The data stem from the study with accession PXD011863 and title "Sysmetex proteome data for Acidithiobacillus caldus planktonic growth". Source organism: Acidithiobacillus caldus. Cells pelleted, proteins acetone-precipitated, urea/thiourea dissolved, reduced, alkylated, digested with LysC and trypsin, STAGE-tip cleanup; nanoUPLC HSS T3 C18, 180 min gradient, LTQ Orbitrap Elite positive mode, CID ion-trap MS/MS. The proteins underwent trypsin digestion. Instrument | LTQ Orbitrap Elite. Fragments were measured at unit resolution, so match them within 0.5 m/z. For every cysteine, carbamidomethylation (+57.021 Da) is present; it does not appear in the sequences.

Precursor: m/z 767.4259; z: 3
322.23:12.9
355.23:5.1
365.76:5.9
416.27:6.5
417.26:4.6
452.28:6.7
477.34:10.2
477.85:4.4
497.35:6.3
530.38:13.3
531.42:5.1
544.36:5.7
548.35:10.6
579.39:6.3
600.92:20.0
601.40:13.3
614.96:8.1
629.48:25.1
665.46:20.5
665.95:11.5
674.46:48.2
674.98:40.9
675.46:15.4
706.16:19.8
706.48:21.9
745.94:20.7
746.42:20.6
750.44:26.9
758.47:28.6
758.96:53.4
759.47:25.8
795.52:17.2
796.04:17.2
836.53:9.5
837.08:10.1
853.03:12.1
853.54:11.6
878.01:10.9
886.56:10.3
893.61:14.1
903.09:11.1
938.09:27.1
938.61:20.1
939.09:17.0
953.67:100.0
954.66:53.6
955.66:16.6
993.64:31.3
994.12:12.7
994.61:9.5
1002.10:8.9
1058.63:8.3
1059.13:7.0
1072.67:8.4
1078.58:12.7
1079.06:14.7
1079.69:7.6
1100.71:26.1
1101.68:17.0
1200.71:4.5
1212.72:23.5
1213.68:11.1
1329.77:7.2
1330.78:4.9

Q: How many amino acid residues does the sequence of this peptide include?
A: Its length is 20 residues.

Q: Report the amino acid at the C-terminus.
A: R (arginine).

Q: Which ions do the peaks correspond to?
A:
| m/z | ion |
|---|---|
| 530.38 | y4 |
| 629.48 | y5 +V |
| 953.67 | y8 +PNI |
| 477.34 | y8^2 |
| 1100.71 | y9 +F |
| 614.96 | y10^2 +K |
| 795.52 | y13^2 +HSH |
| 853.03 | y14^2 +D |
| 938.09 | y16^2 +AV |
| 1002.10 | y17^2 +Q |
| 1058.63 | y18^2 +L |
| 706.48 | y18^3 |
| 497.35 | b5 |
| 1072.67 | b10 |
| 1200.71 | b11 +K |
| 600.92 | b11^2 |
| 674.46 | b12^2 +F |
| 836.53 | b15^2 +PNI |
| 579.39 | b6-NH3 |
| 1329.77 | b12-H2O |
| 531.42 | y4 13C |
| 954.66 | y8 13C |
| 1101.68 | y9 13C |

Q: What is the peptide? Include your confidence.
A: LALQAVDHSHKFPNIVIQNR (99%)